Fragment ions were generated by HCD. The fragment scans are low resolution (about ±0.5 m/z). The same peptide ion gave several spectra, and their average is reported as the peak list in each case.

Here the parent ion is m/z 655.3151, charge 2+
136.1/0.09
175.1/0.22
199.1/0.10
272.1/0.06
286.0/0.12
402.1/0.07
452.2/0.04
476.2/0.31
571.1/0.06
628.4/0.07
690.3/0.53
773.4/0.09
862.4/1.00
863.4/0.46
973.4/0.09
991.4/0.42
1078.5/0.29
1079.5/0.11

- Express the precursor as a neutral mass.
  By the relation M = (m/z − 1.00728) × 2, M is 1308.616 Da.

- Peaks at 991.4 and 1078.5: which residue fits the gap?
  The observed gap, 87.1, agrees with the residue mass of serine (S), 87.0.

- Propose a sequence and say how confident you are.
  SGSSEATTLEATR
Probability correct: 99%

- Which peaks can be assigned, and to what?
  175.1 [y(1)] | 476.2 [y(4)] | 690.3 [y(6)] | 862.4 [y(8)] | 991.4 [y(9)] | 1078.5 [y(10)] | 773.4 [y(7)-H2O] | 973.4 [y(9)-H2O] | 863.4 [y(8) isotope] | 1079.5 [y(10) isotope]

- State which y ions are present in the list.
  y1, y4, y6, y8, y9 and y10.

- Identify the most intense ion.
  m/z 862.4: y(8), the last 8 residues (ATTLEATR), charge 1+.

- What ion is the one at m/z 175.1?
  Ion: y(1). m/z: 175.1. Corresponds to the last residue (R), charge 1+.